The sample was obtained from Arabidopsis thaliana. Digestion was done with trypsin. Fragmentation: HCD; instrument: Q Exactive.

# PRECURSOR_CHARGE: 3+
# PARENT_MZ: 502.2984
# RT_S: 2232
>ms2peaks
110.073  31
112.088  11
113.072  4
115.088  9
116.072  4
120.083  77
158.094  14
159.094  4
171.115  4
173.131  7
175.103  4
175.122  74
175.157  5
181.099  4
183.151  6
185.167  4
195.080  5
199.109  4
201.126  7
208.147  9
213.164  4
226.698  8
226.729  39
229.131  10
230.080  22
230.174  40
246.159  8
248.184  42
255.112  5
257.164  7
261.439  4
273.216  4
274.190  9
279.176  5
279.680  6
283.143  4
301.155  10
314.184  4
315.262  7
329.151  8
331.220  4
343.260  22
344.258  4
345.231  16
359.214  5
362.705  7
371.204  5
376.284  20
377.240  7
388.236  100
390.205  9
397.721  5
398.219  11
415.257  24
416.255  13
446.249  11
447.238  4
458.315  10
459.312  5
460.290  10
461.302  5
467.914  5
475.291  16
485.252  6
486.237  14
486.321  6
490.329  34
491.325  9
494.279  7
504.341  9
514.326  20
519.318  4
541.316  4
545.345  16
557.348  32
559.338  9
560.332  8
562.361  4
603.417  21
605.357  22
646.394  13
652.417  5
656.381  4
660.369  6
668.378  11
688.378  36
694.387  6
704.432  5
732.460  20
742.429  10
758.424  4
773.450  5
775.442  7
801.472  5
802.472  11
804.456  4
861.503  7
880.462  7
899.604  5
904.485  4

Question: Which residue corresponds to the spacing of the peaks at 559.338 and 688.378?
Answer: Delta = 129.040; match: glutamate (E) (residue mass 129.043).

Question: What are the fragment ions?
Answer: 112.088 [imm(R-NH3)], 120.083 [imm(F)], 158.094 [y_1-NH3], 175.122 [y_1], 229.131 [y_2-NH3], 230.174 [tag ion], 246.159 [y_2], 279.176 [y_5++], 331.220 [a_1], 359.214 [b_1], 390.205 [internal ELF], 446.249 [b_2], 460.290 [y_4], 541.316 [b_3-H2O], 557.348 [y_5], 559.338 [b_3], 688.378 [b_4], 704.432 [y_6], 801.472 [b_5]

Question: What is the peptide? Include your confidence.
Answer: [+229.1629]-ESIELFPTLAR
Confidence: almost certain, 99%
Could also be: none

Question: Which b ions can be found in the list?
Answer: b1, b2, b3, b4 and b5.

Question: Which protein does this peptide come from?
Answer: Glycerol-3-phosphate dehydrogenase SDP6, mitochondrial (SDP6, Q9SS48), residues 203 to 213.

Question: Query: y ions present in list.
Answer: y1, y2, y4, y5 and y6.